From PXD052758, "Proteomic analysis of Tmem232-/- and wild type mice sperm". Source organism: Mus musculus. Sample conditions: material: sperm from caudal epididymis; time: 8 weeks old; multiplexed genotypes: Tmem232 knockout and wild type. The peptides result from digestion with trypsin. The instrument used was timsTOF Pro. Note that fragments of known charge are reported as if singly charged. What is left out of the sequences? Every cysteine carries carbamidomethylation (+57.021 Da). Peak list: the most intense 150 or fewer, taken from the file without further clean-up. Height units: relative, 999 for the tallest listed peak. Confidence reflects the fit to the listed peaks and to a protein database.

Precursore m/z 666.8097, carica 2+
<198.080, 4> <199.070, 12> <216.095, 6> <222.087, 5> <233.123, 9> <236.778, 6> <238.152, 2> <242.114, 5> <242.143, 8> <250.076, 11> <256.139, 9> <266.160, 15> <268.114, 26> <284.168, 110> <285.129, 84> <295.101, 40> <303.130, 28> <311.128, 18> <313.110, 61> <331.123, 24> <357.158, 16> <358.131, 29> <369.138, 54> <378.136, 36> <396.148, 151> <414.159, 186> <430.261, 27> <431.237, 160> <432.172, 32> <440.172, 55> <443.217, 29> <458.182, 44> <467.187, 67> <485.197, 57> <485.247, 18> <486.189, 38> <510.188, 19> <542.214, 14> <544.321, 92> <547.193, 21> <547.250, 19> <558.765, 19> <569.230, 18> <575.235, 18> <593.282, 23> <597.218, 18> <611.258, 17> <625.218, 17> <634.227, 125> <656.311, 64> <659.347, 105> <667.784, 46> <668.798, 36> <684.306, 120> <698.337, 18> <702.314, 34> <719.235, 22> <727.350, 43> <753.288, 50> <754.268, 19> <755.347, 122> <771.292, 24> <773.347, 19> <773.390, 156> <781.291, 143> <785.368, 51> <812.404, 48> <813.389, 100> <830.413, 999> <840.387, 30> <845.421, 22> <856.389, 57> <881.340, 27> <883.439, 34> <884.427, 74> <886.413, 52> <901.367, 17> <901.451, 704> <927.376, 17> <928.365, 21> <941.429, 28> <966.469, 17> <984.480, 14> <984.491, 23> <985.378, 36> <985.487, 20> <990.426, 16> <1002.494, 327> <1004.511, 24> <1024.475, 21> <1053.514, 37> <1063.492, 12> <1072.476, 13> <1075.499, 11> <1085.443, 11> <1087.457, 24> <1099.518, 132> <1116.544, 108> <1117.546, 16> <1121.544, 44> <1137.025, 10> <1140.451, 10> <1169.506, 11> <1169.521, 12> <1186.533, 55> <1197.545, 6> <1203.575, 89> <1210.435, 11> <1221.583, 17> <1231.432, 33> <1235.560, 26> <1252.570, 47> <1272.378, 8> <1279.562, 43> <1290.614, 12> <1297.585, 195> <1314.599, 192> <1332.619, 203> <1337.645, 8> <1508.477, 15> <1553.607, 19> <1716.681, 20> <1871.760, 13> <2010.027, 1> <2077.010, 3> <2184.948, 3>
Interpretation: ESNTAGNDIFHK, probability 0.99
Chemical formula: C56H85N17O21; Explained intensity: 57%; Bonds covered: 10 of 11; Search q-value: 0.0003; Protein match: Chloride intracellular channel protein 3 (Clic3, Q9D7P7); Position in protein: 101-112; Organism: Mus musculus; Observed mass: 1331.605 Da
Peak annotations: 199.07 b2-H2O, 216.10 int. NT, 266.16 y2-H2O, 284.17 y2, 303.13 a3, 313.11 b3-H2O, 331.12 b3, 358.13 int. AGND, 414.16 b4-H2O, 431.24 y3, 432.17 b4, 485.20 b5-H2O, 486.19 b5-NH3, 542.21 b6-H2O, 544.32 y4, 558.77 y10++, 593.28 y11-H2O++, 659.35 y5, 771.29 b8-H2O, 773.39 y6, 812.40 y7-H2O, 813.39 y7-NH3, 830.41 y7, 883.44 y8-H2O, 884.43 y8-NH3, 901.45 y8, 984.49 y9-H2O, 985.49 y9-H2O M+1, 1002.49 y9, 1099.52 y10-NH3, 1116.54 y10, 1117.55 y10 M+1, 1186.53 y11-NH3, 1203.58 y11, 1332.62 p